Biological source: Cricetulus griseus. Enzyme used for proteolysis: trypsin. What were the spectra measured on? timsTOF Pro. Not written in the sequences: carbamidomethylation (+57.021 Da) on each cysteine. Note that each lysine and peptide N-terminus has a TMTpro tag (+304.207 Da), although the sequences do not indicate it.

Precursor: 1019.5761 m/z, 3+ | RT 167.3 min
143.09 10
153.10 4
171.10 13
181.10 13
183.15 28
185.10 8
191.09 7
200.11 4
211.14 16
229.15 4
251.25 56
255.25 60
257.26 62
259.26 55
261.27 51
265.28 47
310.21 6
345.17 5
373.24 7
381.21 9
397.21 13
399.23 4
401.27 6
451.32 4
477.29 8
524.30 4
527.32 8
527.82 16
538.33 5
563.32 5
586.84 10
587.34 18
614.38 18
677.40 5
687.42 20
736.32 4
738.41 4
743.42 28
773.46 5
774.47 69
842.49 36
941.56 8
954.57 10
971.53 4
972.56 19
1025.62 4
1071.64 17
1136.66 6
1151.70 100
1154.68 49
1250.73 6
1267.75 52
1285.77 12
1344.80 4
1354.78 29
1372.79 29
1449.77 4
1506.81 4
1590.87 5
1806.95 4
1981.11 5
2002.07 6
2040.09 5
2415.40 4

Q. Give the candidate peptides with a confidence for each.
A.
#1 ATPLSPTVTLSMSTDVPLVVEYK [0.99]

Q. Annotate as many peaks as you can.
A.
y_7: 1151.70
b_5: 774.47
b_10-H2O: 1267.75
b_9-H2O: 1154.68
y_4: 842.49
b_11: 1372.79
b_11-H2O: 1354.78
y_3: 743.42
int PL-CO: 183.15
b_7: 972.56
y_2: 614.38
b_8: 1071.64
y_6^2: 527.82
int PL: 211.14
b_10: 1285.77
b_7-H2O: 954.57
y_5: 941.56
b_2: 477.29
int VPL: 310.21
b_13: 1590.87
a_11: 1344.80
y_1: 451.32
b_15: 1806.95
int TPLS: 399.23

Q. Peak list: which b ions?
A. b2, b5, b7, b8, b10, b11, b13 and b15.

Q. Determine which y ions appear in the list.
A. y1, y2, y3, y4, y5, y6 and y7.

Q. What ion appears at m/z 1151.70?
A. m/z 1151.70 is assigned as y_7, that is, the last 7 residues (PLVVEYK), charge 1+.